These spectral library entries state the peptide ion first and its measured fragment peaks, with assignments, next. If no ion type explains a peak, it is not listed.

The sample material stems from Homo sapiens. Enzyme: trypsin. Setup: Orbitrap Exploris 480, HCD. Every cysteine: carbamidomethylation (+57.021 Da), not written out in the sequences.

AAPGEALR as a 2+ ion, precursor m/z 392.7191
- 84.045/5 Imm-E-H2O
- 86.097/17 Imm-L/I
- 102.055/3 Imm-E
- 112.087/1 Imm-R-NH3
- 115.087/18 a2
- 127.087/3 internal-PG-CO
- 143.082/11 b2
- 155.082/8 internal-PG
- 158.093/2 y1-NH3
- 175.119/11 y1
- 284.124/3 internal-PGE
- 288.202/2 y2
- 312.676/2 y6-H2O^2
- 321.683/100 y6^2
- 355.161/2 internal-APGE
- 359.241/7 y3
- 545.306/51 y5
- 625.330/1 y6-NH3
- 642.358/29 y6
Confidence: 99%

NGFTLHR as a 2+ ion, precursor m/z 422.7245
- 110.071/100 Imm-H
- 120.081/37 Imm-F
- 144.076/10 a2
- 172.072/16 b2
- 175.119/31 y1
- 312.178/12 y2
- 319.139/8 b3
- 414.208/13 precursor-NH3^2
- 425.263/16 y3
- 526.310/43 y4
- 673.376/14 y5
Confidence: 98%

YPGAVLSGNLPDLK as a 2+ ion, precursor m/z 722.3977
- 155.082/24 internal-PG
- 185.093/8 internal-PD-CO
- 185.165/9 internal-VL-CO
- 201.124/8 internal-LS
- 213.087/18 internal-PD
- 213.160/9 internal-VL
- 226.119/62 internal-PGA
- 228.135/12 internal-NL
- 233.129/40 a2
- 260.197/63 y2
- 261.124/20 b2
- 318.146/27 b3
- 325.188/49 internal-NLP
- 361.188/29 a4
- 389.182/33 b4
- 438.272/18 internal-PGAVL
- 460.257/27 a5
- 472.278/78 y4
- 488.251/23 b5
- 573.343/9 a6
- 585.362/9 y5
- 601.339/12 b6
- 640.864/51 y13^2
- 713.879/11 precursor-NH3^2
- 756.428/34 y7
- 843.458/84 y8
- 859.438/10 b9
- 956.543/100 y9
- 972.520/13 b10
- 1055.613/47 y10
- 1126.652/17 y11
- 1183.671/56 y12
- 1280.721/11 y13
Confidence: 99%